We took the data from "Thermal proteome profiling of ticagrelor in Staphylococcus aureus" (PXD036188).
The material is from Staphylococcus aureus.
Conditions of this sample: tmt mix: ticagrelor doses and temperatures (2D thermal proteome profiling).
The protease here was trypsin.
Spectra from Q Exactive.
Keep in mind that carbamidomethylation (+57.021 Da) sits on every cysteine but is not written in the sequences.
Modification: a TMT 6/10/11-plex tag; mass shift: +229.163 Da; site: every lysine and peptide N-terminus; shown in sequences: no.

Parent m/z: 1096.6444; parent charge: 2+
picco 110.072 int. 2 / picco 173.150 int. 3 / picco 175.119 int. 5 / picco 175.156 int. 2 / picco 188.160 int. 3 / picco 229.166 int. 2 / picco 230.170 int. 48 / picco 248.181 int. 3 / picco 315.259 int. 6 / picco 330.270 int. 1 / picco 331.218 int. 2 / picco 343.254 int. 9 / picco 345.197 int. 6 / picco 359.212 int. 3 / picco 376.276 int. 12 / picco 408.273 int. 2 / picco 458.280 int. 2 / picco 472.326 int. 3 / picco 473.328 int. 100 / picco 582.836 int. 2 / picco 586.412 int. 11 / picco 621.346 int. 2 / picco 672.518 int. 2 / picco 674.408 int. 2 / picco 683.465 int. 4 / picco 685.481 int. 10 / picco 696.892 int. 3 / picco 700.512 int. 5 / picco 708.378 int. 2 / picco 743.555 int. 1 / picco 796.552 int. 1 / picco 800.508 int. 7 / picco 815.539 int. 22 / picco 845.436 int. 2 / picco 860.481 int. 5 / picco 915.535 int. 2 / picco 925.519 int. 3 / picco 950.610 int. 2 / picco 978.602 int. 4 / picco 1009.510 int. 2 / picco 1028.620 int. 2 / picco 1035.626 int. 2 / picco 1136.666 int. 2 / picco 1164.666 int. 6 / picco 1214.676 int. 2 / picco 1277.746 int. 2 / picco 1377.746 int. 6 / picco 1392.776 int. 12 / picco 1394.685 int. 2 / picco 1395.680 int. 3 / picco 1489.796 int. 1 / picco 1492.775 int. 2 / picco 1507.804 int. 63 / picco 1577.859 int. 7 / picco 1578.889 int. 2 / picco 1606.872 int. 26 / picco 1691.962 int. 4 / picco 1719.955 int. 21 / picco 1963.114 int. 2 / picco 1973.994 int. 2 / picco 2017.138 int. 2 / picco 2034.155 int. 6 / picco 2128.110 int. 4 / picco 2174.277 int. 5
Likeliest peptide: LKDYGELDDVLPK
Probability: 0.99
Modifications: only the fixed ones
Chemical formula: C92[13C]12H169N18[15N]3O29
Monoisotopic mass: 2191.2709 Da
Precursor error: +1.5 ppm
Explained intensity: 82%
Bonds covered: 12 of 12
Observed mass: 2191.274 Da
Order not shown by the fragments: none
Annotation:
ion	m/z
cleaved tag	230.17
a1	315.26
b1	343.25
y1	376.28
y2	473.33
b6^2	582.84
y3	586.41
a2	672.52
y4	685.48
b8^2	696.89
b2	700.51
y5	800.51
b3	815.54
b11^2	860.48
y6	915.54
y12^2	925.52
a4	950.61
b4	978.60
y7	1028.62
b5	1035.63
a6	1136.67
b6	1164.67
y9	1214.68
b7	1277.75
y10	1377.75
b8	1392.78
b9-H2O	1489.80
y11	1492.78
b9	1507.80
b10	1606.87
a11	1691.96
b11	1719.96